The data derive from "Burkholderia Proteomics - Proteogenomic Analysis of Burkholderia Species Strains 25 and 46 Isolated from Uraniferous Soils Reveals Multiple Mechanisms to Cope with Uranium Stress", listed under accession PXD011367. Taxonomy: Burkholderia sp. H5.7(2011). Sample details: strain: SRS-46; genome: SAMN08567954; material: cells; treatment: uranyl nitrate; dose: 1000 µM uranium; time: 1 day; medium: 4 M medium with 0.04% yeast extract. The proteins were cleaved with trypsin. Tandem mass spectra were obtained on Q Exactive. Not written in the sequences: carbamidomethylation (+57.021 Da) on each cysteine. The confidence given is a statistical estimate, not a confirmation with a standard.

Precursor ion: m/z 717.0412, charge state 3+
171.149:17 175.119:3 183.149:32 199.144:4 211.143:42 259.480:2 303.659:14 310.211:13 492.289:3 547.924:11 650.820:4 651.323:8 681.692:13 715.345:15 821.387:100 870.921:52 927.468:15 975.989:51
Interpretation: VVPIVPDESRTFGMEGLFR, 0.90
Monoisotopic mass: 2148.1038 Da
Precursor mass error: -0.9 ppm
Matched intensity: 88%
Backbone bonds with an ion: 8 of 18
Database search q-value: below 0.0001
Neutral mass: 2148.102 Da
Residues the ladder does not order: P6-D7, S9-E15, G16-F18
Annotated peaks: y1 (175.12), y4 (492.29), y11²⁺ (650.82), y12²⁺ (715.35), y14²⁺ (821.39), y15²⁺ (870.92), y16²⁺ (927.47), y17²⁺ (975.99), b2 (199.14), a2 (171.15), PI-CO internal (183.15), PI internal (211.14), VPI internal (310.21)